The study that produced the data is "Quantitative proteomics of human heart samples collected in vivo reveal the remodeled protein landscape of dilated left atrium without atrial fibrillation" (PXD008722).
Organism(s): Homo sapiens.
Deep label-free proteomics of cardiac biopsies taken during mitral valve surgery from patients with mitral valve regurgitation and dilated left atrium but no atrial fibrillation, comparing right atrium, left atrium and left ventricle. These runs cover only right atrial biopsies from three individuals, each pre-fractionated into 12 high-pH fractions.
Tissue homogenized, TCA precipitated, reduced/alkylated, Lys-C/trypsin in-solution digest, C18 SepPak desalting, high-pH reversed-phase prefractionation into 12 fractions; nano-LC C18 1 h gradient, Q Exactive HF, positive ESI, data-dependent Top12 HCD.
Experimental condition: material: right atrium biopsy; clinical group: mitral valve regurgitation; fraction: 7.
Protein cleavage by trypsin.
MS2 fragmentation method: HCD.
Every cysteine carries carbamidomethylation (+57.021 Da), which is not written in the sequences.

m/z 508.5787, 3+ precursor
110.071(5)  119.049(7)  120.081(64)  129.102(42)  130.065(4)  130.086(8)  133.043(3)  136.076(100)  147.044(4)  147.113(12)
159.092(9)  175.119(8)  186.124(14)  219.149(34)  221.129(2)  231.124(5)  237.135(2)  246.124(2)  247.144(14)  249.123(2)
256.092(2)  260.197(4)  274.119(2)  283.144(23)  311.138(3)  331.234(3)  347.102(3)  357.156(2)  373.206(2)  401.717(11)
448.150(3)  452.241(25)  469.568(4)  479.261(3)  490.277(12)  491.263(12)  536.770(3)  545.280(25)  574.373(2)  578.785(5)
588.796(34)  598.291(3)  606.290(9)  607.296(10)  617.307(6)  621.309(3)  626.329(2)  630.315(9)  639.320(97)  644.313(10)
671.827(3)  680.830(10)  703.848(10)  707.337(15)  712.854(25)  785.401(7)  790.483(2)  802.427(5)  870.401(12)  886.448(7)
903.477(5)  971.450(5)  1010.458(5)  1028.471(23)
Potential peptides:
  YFGKGTYTDCAIK 99%
PTMs: only the fixed ones; Molecular formula: C69H102N16O21S; Protein match: Collagen alpha-1(VI) chain (COL6A1, P12109); Organism: Homo sapiens
Fragment matches:
147.11 y1
260.20 y2
331.23 y3
491.26 y4
606.29 y5
707.34 y6
870.40 y7
971.45 y8
1028.47 y9
578.79 y10^2+
607.30 y11^2+
680.83 y12^2+
311.14 b2
129.10 y1-H2O
130.09 y1-NH3
1010.46 y9-H2O
598.29 y11-H2O^2+
671.83 y12-H2O^2+
283.14 a2
186.12 int GK
347.10 int DCA
448.15 int TDCA
120.08 Imm-F
133.04 Imm-C(cam)
136.08 Imm-Y